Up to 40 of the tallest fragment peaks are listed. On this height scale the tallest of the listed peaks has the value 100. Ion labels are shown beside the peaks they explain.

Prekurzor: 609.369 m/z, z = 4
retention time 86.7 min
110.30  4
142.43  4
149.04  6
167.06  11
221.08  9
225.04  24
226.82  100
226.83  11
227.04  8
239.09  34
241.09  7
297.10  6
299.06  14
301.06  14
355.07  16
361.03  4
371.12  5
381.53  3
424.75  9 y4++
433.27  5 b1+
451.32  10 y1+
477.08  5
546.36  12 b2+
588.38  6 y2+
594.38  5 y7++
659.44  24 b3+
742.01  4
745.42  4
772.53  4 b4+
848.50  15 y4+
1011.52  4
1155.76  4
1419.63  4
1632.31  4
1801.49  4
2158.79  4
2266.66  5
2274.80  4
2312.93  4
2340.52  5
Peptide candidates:
1. (+304.21)-QLLISDTATLILPYHK(+304.21) (60%)
2. (+304.21)-QLLISDTATIILPYHK(+304.21) (35%)
I/L variants: identical fragment masses.
Measured neutral mass: 2433.447 Da

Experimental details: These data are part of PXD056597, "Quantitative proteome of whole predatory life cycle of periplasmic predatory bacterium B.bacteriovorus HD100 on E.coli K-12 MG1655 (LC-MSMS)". Organism of origin: Bdellovibrio bacteriovorus HD100. Experimental condition: strain: HD100 and K-12 MG1655; material: cell pellet; genotype: wild type; medium: Ca/HEPES buffer. The peptides come from proteins digested with trypsin. MS used: Orbitrap Fusion Lumos.